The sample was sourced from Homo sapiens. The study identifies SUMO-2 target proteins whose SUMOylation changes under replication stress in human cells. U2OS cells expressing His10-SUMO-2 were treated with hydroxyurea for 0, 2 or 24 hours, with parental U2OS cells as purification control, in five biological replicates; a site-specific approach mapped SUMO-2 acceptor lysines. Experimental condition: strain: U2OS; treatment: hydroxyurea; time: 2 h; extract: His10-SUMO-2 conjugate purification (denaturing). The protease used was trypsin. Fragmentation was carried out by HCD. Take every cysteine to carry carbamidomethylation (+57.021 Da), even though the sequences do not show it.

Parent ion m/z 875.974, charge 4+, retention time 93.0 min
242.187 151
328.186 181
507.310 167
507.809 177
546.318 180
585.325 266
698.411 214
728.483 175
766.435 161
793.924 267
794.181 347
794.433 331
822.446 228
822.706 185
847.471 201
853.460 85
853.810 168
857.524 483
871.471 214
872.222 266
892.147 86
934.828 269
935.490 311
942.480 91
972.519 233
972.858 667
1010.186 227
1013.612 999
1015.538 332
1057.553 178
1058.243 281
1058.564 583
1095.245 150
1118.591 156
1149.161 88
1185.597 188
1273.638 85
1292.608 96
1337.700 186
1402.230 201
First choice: DVIKEIEDFDSLEALRLEGNTVGVEAARVIAK isolated at M+1 (55%) or DVIKEIEDFDSLEALRLEGN[Deamidated]TVGVEAARVIAK (30%)
Either deamidation, or the instrument picked a heavier isotope.
Protein's organism: Homo sapiens
Neutral mass: 3499.867 Da (M+1 peak)
Marked peaks, taking the likeliest candidate: y7 (728.483), y8 (857.524), y10 (1013.612), y10++ (507.310), y26+++ (934.828), y27+++ (972.519), y28+++ (1015.538), y29+++ (1058.243), y29++++ (793.924), b3 (328.186), b5 (585.325), b6 (698.411), b8 (942.480), b31+++ (1118.591), b21-H2O++ (1185.597), p-NH3++++ (871.471), int IK (242.187), y10++ isotope (507.809), y29++++ isotope (794.181), y29++++ 2nd isotope (794.433), y27+++ isotope (972.858)